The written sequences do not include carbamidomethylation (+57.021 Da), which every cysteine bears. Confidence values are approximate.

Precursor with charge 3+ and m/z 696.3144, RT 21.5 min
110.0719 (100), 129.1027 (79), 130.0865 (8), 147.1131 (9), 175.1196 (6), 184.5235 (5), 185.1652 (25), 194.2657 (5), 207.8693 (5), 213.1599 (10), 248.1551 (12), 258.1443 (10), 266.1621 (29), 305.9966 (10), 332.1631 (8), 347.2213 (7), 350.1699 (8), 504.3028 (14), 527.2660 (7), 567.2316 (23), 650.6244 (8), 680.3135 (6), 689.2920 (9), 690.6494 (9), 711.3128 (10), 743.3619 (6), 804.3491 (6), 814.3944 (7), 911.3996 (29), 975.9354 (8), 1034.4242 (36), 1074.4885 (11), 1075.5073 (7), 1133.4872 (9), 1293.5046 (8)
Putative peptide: HKVDADKCVGCHLCMEK, secure, 99%
Mods: only the fixed ones; Elemental formula: C84H139N27O27S4; Theoretical neutral mass: 2085.9217 Da; Explained intensity: 72%; Protein match: Ion-translocating oxidoreductase complex subunit B (rnfB, Q18B01); Location: 300-316; Species: Clostridioides difficile; Residues whose order the peaks leave open: H1-K2, V3-D4, A5-D6, G10-H12, C14-E16
Peak assignments: y1 +K at 147.1131; y4 +CME at 567.2316; y5 +L at 680.3135; y8 +GCH at 1034.4242; y9 +V at 1133.4872; y10 +C at 1293.5046; y11^2+ +K at 711.3128; y13^2+ +AD at 804.3491; y15^2+ +VD at 911.3996; b2 +HK at 266.1621; b9^2+ at 527.2660; y1-H2O at 129.1027; y1-NH3 at 130.0865; y2-H2O at 258.1443; b2-H2O at 248.1551; b3-H2O at 347.2213; p-NH3^3+ at 690.6494; H immonium at 110.0719

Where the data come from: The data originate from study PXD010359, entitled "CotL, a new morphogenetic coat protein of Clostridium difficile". The sample originates from Clostridioides difficile 630. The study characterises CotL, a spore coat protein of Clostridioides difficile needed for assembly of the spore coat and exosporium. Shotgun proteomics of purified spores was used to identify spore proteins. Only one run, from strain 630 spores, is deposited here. The protein sample was treated with trypsin for digestion. Note that the data were acquired on Q Exactive HF with HCD fragmentation.